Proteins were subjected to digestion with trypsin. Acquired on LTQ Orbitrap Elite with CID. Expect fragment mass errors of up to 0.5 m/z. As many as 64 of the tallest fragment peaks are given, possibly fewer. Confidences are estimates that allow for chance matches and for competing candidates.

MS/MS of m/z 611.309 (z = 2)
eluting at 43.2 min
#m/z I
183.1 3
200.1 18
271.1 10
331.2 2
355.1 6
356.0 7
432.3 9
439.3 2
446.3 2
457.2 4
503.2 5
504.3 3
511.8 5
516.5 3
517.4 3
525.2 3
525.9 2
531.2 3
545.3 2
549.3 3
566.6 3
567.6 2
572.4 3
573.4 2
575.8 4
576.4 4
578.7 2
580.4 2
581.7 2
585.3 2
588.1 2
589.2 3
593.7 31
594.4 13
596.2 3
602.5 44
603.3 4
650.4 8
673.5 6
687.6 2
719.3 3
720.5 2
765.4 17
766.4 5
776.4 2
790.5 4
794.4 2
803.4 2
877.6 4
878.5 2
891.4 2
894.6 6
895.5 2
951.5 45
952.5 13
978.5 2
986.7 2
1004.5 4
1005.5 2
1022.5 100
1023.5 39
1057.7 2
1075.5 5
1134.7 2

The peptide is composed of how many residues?
It has 12 residues.

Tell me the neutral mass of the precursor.
Result 1220.603 Da; calc: (m/z − 1.00728) × 2.

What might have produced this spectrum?
AQAGEDFATLAK
Probability correct: 99%

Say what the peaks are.
y10: 1022.5
y9: 951.5
p-H2O(2+): 602.5
y10 isotope: 1023.5
b2: 200.1
y7: 765.4
y9 isotope: 952.5
b3: 271.1
y4: 432.3
y6: 650.4
y8: 894.6
y10(2+): 511.8
y7 isotope: 766.4
b11: 1075.5
b5: 457.2
y11(2+): 575.8
b2-NH3: 183.1
b6: 572.4
b7: 719.3
y8 isotope: 895.5
y3: 331.2
b9: 891.4